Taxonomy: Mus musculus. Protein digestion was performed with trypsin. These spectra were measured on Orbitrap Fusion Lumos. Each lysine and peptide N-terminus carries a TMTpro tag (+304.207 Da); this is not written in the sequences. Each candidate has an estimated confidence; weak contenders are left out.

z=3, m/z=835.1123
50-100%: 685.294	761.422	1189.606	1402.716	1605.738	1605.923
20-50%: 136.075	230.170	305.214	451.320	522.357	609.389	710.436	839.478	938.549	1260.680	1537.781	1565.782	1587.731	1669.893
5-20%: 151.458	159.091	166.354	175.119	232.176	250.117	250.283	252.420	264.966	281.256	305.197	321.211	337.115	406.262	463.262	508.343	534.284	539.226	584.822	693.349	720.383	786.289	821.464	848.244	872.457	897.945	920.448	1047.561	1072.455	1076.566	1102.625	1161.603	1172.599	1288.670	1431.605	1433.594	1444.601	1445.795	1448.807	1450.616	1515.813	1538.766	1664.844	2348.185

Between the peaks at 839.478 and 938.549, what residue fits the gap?
Observed difference: 99.071. Matching residue: valine (V). Residue mass: 99.068.

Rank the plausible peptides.
NRADQWNVNYVETSAK, 0.99

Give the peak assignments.
Y immonium 136.075
W immonium 159.091
y3++ 305.197
intact tag 305.214
y1 451.320
y2 522.357
y3 609.389
b9-NH3++ 693.349
y4 710.436
b4 761.422
y5-H2O 821.464
y5 839.478
b5-NH3 872.457
y6 938.549
a7 1161.603
b7 1189.606
a8 1260.680
b8 1288.670
b9 1402.716
a10 1537.781
b10 1565.782
b11 1664.844

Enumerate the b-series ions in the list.
b4, b7, b8, b9, b10 and b11.